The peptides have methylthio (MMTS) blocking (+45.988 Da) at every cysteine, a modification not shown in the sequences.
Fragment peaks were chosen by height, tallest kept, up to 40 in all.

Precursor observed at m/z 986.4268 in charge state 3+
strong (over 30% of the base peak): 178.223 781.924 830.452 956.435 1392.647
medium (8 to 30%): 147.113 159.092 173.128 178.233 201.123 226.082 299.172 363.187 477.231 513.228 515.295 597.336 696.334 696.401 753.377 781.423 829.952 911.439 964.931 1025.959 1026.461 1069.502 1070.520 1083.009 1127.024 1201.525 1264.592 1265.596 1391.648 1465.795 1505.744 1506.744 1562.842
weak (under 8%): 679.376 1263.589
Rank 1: unknown
Precursor neutral mass: 2956.259 Da

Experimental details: The sample derives from Mus musculus. Experimental condition: strain: TSGFP trophoblast stem cell line; material: trophoblast stem cells; genotype: Tbl1x-3xFlag overexpression; treatment: PD0325901; dose: 3 µM; extract: anti-FLAG co-immunoprecipitation of nuclear extract, on-bead digest; method: Orbitrap Fusion Lumos. Protein cleavage by trypsin. Fragmentation: HCD.